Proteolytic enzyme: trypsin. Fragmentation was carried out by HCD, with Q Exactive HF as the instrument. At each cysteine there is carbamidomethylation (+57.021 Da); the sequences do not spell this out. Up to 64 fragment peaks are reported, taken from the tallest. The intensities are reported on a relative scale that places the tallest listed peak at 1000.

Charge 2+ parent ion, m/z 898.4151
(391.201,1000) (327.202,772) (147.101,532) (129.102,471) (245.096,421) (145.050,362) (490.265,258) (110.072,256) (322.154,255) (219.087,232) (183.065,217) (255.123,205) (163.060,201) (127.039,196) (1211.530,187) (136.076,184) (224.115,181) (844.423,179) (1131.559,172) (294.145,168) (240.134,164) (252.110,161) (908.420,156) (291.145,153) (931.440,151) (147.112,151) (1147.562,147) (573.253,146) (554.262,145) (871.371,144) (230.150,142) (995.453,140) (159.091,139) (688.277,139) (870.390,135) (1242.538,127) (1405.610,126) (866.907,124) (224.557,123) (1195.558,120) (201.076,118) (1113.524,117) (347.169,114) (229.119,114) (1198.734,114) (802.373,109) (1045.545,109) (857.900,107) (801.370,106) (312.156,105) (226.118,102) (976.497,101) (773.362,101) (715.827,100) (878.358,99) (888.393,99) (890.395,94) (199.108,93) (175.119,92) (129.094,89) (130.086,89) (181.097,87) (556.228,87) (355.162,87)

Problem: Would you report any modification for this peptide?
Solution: Yes, list oxidation on M13.

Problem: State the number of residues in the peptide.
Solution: Its length is 14 residues.

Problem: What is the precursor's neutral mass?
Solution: The m/z less the proton mass (1.00728), all multiplied by 2, is 1794.816 Da.

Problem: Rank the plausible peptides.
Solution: WYNHSLSPQEYPM[Oxidation]K
Estimated confidence: very strong

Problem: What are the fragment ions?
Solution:
147.112 y1 +K
294.145 y2 +M[Oxidation]
391.201 y3 +P
554.262 y4 +Y
908.420 y7 +PQE
995.453 y8 +S
1195.558 y10 +SL
688.277 b5
801.370 b6 +L
888.393 b7 +S
1113.524 b9 +PQ
1242.538 b10 +E
1405.610 b11 +Y
129.102 y1-H2O
130.086 y1-NH3
230.150 y2-CH4SO
327.202 y3-CH4SO
490.265 y4-CH4SO
890.395 y7-H2O
1131.559 y10-CH4SO
870.390 b7-H2O
871.371 b7-NH3
322.154 a2
355.162 int(PQE)
110.072 imm H
136.076 imm Y
159.091 imm W
802.373 b6 isotope

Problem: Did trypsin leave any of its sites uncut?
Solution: Zero.

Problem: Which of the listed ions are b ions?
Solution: b5, b6, b7, b9, b10 and b11.

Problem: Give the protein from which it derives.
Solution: Flagellar associated protein (CHLRE_14g614850v5, A0A2K3CXH6), residues 1304 to 1317.

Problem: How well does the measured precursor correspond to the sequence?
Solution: +6.7 ppm, based on a calculated m/z of 898.4091.